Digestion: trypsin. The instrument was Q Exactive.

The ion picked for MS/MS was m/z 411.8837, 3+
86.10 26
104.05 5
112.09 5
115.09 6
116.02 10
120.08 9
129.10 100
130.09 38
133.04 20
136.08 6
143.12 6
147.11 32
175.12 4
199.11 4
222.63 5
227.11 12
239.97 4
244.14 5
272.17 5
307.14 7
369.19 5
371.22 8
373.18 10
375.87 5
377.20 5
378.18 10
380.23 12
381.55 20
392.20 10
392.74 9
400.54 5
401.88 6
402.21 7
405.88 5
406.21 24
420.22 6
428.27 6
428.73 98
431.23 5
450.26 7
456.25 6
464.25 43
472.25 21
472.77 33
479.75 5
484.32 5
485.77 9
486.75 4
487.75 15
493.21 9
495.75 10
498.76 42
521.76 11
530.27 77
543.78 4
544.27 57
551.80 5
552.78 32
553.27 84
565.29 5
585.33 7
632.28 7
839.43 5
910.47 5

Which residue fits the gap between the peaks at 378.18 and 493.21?
The peaks are 115.03 apart, matching asparagine (N) with deamidation with residue mass 115.03.

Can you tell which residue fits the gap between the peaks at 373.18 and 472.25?
The gap equals 99.07 and corresponds to valine (V), which has a residue mass of 99.07.

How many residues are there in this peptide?
It contains 10 residues.

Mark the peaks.
147.11: y(1)
307.14: y(2)
378.18: y(3)
493.21: y(4)
431.23: y(7)^2
495.75: y(8)^2
244.14: b(2)
373.18: b(3)
472.25: b(4)
585.33: b(5)
371.22: b(6)^2
428.73: b(7)^2
464.25: b(8)^2
544.27: b(9)^2
129.10: y(1)-H2O
130.09: y(1)-NH3
632.28: y(5)-NH3
486.75: y(8)-H2O^2
565.29: y(9)-NH3^2
227.11: b(2)-NH3
839.43: b(7)-NH3
420.22: b(7)-NH3^2
910.47: b(8)-NH3
405.88: precursor-H2O^3
406.21: precursor-NH3^3
86.10: Imm-L/I
112.09: Imm-R-NH3
133.04: Imm-C(cam)

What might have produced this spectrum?
1) SREVIRN(+0.98)AC(+57.02)K | 99%

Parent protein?
Clustered mitochondria protein homolog (CLUH, O75153, Homo sapiens), residues 694 to 703; number of other genes with the same peptide: 1.

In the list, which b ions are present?
b2, b3, b4, b5, b6, b7, b8 and b9.